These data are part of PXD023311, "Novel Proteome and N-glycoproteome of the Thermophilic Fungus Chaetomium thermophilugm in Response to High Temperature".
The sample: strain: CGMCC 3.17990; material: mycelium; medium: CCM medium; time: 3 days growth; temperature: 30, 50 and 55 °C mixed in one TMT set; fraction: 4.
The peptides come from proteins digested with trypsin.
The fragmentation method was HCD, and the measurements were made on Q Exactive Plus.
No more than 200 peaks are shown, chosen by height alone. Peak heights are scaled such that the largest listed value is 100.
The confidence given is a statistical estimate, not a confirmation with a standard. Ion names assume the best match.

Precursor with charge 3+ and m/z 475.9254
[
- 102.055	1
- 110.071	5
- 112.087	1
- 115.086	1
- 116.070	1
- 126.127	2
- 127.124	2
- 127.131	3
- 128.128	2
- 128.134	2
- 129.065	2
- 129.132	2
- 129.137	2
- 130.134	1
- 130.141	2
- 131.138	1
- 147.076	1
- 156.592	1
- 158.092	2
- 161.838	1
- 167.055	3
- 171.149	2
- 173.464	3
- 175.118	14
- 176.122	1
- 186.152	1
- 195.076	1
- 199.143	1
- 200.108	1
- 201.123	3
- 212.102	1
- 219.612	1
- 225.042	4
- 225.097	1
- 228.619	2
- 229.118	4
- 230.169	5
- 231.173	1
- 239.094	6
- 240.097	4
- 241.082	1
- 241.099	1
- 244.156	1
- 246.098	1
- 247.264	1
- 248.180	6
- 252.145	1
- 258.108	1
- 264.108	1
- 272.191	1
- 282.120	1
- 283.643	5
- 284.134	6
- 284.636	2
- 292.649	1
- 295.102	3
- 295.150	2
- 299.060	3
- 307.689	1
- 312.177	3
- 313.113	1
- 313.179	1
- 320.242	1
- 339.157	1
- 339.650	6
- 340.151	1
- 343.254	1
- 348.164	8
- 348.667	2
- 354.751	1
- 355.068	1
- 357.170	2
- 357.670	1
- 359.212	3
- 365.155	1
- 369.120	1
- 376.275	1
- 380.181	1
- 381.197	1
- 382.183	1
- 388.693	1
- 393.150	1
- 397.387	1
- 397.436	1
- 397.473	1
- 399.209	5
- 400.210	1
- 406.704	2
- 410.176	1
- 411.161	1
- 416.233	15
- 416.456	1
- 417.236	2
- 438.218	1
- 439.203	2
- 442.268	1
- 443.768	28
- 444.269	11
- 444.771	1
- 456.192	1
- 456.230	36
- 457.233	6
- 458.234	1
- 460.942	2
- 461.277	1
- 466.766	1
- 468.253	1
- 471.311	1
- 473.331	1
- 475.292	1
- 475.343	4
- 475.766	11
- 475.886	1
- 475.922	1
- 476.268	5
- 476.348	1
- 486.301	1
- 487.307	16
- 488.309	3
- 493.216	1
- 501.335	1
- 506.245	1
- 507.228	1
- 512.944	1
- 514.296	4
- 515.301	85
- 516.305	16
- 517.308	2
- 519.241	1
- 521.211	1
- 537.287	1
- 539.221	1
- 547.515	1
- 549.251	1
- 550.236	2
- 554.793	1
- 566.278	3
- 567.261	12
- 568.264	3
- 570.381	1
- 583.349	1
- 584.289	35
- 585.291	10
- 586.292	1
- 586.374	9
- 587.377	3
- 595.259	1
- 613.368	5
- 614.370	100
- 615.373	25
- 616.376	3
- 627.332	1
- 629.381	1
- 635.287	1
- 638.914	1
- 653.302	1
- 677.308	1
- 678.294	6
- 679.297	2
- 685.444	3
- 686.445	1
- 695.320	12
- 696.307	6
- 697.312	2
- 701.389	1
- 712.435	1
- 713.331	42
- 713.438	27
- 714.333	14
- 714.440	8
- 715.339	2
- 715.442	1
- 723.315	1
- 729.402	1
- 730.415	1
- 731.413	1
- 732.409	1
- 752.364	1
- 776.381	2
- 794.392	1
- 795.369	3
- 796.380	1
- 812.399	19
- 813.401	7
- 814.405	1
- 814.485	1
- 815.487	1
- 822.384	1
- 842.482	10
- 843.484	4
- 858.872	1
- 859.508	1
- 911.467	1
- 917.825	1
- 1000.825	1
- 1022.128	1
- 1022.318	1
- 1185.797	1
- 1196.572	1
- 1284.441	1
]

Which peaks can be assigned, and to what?
175.118 = y1, 312.177 = y2, 156.592 = y2²⁺, 399.209 = y3, 200.108 = y3²⁺, 456.230 = y4, 228.619 = y4²⁺, 584.289 = y5, 292.649 = y5²⁺, 713.331 = y6, 357.170 = y6²⁺, 812.399 = y7, 406.704 = y7²⁺, 911.467 = y8, 359.212 = b1, 416.233 = b2, 515.301 = b3, 614.370 = b4, 713.438 = b5, 842.482 = b6, 158.092 = y1-NH3, 295.150 = y2-NH3, 381.197 = y3-H2O, 382.183 = y3-NH3, 438.218 = y4-H2O, 439.203 = y4-NH3, 219.612 = y4-H2O²⁺, 566.278 = y5-H2O, 567.261 = y5-NH3, 283.643 = y5-H2O²⁺, 284.134 = y5-NH3²⁺, 695.320 = y6-H2O, 696.307 = y6-NH3, 348.164 = y6-H2O²⁺, 794.392 = y7-H2O, 795.369 = y7-NH3, 487.307 = a3, 586.374 = a4, 685.444 = a5, 814.485 = a6, 475.922 = prec³⁺, 171.149 = int(VV-CO), 199.143 = int(VV), 201.123 = int(VE-CO), 225.097 = int(SH), 229.118 = int(VE), 240.097 = int(EQ-H2O), 258.108 = int(EQ), 264.108 = int(GSH-H2O), 282.120 = int(GSH), 410.176 = int(QGSH), 102.055 = imm(E), 110.071 = imm(H), 112.087 = imm(R-NH3), 230.169 = whole tag, 126.127 = tag reporter, 127.124 = tag reporter, 127.131 = tag reporter, 128.128 = tag reporter, 128.134 = tag reporter, 129.132 = tag reporter, 129.137 = tag reporter, 130.134 = tag reporter, 130.141 = tag reporter, 131.138 = tag reporter, 176.122 = y1 iso1, 231.173 = whole tag iso1, 241.099 = int(EQ-H2O) iso1, 284.636 = y5-NH3²⁺ iso1, 313.179 = y2 iso1, 348.667 = y6-H2O²⁺ iso1, 357.670 = y6²⁺ iso1, 400.210 = y3 iso1, 417.236 = b2 iso1, 457.233 = y4 iso1, 458.234 = y4 iso2, 488.309 = a3 iso1, 516.305 = b3 iso1, 517.308 = b3 iso2, 568.264 = y5-NH3 iso1, 585.291 = y5 iso1, 586.292 = y5 iso2, 587.377 = a4 iso1, 615.373 = b4 iso1, 616.376 = b4 iso2, 686.445 = a5 iso1, 697.312 = y6-NH3 iso1, 714.333 = y6 iso1, 714.440 = b5 iso1, 715.339 = y6 iso2, 715.442 = b5 iso2, 813.401 = y7 iso1, 814.405 = y7 iso2, 815.487 = a6 iso1, 843.484 = b6 iso1

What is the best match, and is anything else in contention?
1. (+229.16)-EGVVVEQGSHR [99%]

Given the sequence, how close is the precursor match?
The calculated m/z equals 475.9264; accordingly, the error equals -2.2 ppm.

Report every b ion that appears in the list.
b1, b2, b3, b4, b5 and b6.

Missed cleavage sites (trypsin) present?
No missed cleavages.

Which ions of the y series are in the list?
y1, y2, y3, y4, y5, y6, y7 and y8.